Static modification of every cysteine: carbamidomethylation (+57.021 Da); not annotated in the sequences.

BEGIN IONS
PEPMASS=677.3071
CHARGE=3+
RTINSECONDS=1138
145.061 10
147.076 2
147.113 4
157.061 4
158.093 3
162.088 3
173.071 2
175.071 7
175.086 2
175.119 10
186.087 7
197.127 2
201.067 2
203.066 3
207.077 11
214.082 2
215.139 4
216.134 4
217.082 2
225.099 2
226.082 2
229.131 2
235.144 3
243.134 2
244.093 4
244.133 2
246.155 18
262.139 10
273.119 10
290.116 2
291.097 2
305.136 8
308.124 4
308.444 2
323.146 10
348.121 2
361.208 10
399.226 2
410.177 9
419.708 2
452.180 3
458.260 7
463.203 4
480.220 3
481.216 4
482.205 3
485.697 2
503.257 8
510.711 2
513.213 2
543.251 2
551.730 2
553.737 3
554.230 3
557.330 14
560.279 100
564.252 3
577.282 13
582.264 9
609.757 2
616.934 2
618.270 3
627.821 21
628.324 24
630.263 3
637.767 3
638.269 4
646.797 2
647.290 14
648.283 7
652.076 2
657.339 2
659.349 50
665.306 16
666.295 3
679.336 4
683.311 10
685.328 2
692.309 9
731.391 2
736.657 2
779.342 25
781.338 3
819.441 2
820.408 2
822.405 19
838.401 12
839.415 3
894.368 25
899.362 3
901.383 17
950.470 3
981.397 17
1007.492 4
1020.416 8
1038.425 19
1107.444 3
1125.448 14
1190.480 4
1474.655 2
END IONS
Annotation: 147.113 = y1 +K | 262.139 = y2 +D | 361.208 = y3 +V | 577.282 = y5 +SE | 692.309 = y6 +D | 779.342 = y7 +S | 894.368 = y8 +D | 981.397 = y9 +S | 1038.425 = y10 +G | 1125.448 = y11 +S | 216.134 = b2 +SK | 458.260 = b4 +EL | 557.330 = b5 +V | 731.391 = b7 +SS | 1020.416 = y10-H2O | 510.711 = y10-H2O^2+ | 1107.444 = y11-H2O | 554.230 = y11-H2O^2+
Possible peptides:
1. SKELVSSSSSGSDSDSEVDK (0.99)
Modified residues: none
Formula: C79H132N22O40
Theoretical neutral mass: 2028.8971 Da
Error: +1.2 ppm
Matched intensity: 25%
From protein: Activated RNA polymerase II transcriptional coactivator p15 (SUB1, P53999)
Protein positions: 4-23

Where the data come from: The analysed material came from Homo sapiens. Enzyme: trypsin. Fragmentation method: HCD.